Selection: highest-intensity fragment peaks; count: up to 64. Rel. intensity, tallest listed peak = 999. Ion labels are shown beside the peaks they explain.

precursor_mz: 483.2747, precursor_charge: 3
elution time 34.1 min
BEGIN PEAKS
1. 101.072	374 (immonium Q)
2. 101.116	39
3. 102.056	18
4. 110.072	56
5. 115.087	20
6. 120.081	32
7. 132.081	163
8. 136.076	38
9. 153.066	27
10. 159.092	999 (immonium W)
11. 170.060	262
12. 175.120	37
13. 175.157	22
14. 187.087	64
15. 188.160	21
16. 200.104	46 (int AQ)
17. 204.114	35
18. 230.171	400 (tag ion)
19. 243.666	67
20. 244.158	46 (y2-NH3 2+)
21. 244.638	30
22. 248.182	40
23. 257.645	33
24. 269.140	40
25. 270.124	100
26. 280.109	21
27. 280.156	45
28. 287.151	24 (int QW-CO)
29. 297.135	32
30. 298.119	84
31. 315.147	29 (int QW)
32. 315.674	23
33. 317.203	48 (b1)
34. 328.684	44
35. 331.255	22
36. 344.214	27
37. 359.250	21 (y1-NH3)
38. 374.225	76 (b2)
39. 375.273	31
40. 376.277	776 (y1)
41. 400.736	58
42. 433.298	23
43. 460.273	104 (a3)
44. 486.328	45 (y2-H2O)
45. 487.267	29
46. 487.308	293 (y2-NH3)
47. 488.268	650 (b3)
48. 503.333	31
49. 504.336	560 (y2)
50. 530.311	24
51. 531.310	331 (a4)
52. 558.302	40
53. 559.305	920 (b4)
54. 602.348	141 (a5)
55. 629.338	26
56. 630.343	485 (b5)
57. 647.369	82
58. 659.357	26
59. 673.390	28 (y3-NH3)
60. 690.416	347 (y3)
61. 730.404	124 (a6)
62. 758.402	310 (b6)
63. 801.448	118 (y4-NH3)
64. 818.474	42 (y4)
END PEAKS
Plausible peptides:
* (tmt)-SGNAAQWQK(tmt) 99%
Molecular formula: C58[13C]8H104N16[15N]2O18; Monoisotopic mass: 1446.7985 Da; Share of listed intensity explained: 80%; Backbone bonds with an ion: 8 of 8; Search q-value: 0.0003; Measured neutral mass: 1446.802 Da; Order taken from the database: none

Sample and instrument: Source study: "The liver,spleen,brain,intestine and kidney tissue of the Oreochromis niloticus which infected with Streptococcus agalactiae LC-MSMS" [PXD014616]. Source species: Oreochromis niloticus niloticus. The sample: fraction: 5. The protease used was trypsin. The fragmentation method was HCD, and the measurements were made on Q Exactive.